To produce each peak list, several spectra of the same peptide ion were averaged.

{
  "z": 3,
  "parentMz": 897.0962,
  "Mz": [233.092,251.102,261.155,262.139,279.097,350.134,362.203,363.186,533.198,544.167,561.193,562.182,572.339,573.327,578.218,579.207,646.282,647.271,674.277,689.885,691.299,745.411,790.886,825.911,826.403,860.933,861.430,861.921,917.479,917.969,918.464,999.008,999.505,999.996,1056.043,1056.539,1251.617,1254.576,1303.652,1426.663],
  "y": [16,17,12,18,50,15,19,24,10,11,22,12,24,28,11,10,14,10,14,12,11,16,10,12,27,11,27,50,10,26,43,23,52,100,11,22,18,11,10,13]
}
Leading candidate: YDANNIYLAANYGETRN[Deamidated]ATPITN[Deamidated]K
Est. probability: 95%
Mods: deamidation on N17 and deamidation on N23; Elemental formula: C117H177N31O42; Theoretical neutral mass: 2688.2667 Da; Explained intensity: 63%; Backbone bonds with an ion: 13 of 23; Source protein: Outer membrane porin F (ompF, P02931); Order taken from the database: Y1-D2, N11-Y12, G13-N17, A18-T19, P20-I21, N23-K24
Fragment matches: 251.102 a2, 262.139 y2, 279.097 b2, 350.134 b3, 363.186 y3, 561.193 b5-NH3, 573.327 y5, 578.218 b5, 674.277 b6-NH3, 691.299 b6, 745.411 y7, 790.886 y14++, 826.403 y15++, 861.921 y16++, 918.464 y17++, 999.505 y9-NH3, 999.996 y18++, 1056.539 y19++, 1303.652 y12

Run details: Species sampled: Escherichia coli. Fragmentation was carried out by HCD.